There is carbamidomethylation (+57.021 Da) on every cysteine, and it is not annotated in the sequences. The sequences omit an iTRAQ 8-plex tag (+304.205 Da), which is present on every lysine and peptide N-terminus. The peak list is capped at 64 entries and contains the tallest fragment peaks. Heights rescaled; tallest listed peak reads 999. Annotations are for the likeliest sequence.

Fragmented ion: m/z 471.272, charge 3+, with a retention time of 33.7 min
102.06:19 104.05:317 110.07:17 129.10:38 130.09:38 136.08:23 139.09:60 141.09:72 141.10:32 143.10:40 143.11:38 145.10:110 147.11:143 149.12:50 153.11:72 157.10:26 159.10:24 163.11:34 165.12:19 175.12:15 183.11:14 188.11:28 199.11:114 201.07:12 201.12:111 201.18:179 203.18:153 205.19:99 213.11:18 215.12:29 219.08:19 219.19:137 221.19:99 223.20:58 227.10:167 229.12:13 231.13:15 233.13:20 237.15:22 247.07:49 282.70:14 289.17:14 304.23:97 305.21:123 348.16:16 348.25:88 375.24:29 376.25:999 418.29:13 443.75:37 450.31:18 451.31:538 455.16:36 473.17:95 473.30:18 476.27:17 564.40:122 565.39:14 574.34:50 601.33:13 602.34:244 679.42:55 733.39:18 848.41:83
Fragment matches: immonium E = 102.06; immonium M = 104.05; internal PE-CO = 199.11; internal MD-CO = 219.08; internal PE = 227.10; internal MD = 247.07; y2(2+) = 282.70; intact tag = 305.21; a1 = 348.25; b1 = 376.25; y1 = 451.31; internal PEMD = 473.17; b2 = 473.30; y2 = 564.40; a3 = 574.34; b3 = 602.34; y3 = 679.42; b4 = 733.39; b5 = 848.41
ID: APEMDIK [98%]
PTMs: only the fixed ones; Cleavages seen: 6 of 6; Precursor neutral mass: 1410.794 Da; Residues whose order the peaks leave open: none

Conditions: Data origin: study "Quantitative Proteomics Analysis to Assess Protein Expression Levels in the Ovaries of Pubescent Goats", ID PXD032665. Sample from Capra hircus. Sample conditions: strain: Anhui white goat; material: ovary; itraq mix: prepubertal and pubertal ovaries. Protease for the digest: trypsin. Analysis was carried out on Q Exactive HF.